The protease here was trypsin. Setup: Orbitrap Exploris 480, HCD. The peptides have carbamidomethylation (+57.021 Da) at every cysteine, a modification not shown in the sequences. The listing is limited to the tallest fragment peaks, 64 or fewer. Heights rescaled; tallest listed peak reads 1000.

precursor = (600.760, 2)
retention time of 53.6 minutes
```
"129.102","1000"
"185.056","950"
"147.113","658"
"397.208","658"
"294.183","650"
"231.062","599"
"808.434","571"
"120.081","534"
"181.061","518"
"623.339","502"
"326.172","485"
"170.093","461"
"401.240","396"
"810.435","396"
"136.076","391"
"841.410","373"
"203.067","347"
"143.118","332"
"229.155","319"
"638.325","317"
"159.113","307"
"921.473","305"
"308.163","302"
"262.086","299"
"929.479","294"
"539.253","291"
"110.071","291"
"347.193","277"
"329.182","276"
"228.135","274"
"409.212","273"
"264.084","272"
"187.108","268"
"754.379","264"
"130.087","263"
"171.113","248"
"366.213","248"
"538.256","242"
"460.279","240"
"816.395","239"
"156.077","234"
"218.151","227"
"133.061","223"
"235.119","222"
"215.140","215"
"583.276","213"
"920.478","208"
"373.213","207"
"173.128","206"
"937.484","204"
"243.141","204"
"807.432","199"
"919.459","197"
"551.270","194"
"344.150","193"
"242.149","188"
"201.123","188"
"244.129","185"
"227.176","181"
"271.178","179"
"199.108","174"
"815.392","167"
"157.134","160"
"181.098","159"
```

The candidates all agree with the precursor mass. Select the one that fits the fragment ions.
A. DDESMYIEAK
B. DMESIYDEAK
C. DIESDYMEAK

It's A: DDESMYIEAK.

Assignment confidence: firm, 99%
Peak assignments: y1-H2O 129.102, y1-NH3 130.087, imm. Y 136.076, y1 147.113, y2-NH3 201.123, a2 203.067, y2 218.151, b2 231.062, y3-H2O 329.182, y3 347.193, y4 460.279, y5 623.339, y6 754.379, y7 841.410